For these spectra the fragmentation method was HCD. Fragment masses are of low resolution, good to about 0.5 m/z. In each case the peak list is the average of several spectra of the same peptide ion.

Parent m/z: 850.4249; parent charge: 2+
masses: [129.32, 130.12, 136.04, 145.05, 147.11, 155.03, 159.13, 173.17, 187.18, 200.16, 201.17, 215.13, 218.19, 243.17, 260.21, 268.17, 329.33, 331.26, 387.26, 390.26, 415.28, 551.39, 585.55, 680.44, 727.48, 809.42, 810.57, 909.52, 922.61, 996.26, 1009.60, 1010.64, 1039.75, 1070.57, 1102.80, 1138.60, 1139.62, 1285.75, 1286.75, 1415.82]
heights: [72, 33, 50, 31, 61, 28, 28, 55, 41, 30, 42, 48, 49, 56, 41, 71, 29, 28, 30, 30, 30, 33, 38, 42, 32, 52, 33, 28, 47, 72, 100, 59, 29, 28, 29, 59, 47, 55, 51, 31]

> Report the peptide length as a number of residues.
Its length is 15 residues.

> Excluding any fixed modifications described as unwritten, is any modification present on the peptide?
No.

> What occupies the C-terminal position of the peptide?
K, that is, lysine.

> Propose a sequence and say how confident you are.
#1 ATLEFESLEEGYLAK: 99%

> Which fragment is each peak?
147.11 y1 +K
218.19 y2 +A
331.26 y3 +L
551.39 y5 +GY
680.44 y6 +E
809.42 y7 +E
922.61 y8 +L
1009.60 y9 +S
1138.60 y10 +E
1285.75 y11 +F
173.17 b2 +AT
415.28 b4 +LE
200.16 y2-18
155.03 b2-18
268.17 b3-18
145.05 a2
387.26 a4
136.04 immonium Y
810.57 y7+i
1010.64 y9+i
1139.62 y10+i
1286.75 y11+i

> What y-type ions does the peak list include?
y1, y2, y3, y5, y6, y7, y8, y9, y10 and y11.